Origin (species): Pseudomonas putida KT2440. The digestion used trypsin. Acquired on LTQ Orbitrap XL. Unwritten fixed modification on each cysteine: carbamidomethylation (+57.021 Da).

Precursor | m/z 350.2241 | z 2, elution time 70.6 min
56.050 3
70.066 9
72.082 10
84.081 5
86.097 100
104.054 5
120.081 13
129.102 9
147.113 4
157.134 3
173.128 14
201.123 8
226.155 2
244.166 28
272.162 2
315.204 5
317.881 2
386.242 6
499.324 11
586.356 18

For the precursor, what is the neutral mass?
Computed: 698.434 Da. Method: (m/z − 1.00728) × 2.

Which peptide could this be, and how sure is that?
#1 LSLAAPK (99%)

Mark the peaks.
| m/z | ion |
|---|---|
| 70.066 | immonium P |
| 84.081 | immonium K-NH3 |
| 86.097 | immonium L/I |
| 129.102 | y1-H2O |
| 147.113 | y1 |
| 173.128 | a2 |
| 201.123 | b2 |
| 226.155 | y2-H2O |
| 244.166 | y2 |
| 272.162 | int. SLA |
| 315.204 | y3 |
| 386.242 | y4 |
| 499.324 | y5 |
| 586.356 | y6 |

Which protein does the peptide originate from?
23S rRNA m1G745 methyltransferase (rlmAA, Q88MP6), residues 219 to 225.

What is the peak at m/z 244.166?
For m/z 244.166, the assignment is y2: the last 2 residues (PK), charge 1+.

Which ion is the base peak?
m/z 86.097 is labelled immonium L/I, which refers to the immonium ion of leucine or isoleucine.

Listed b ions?
b2.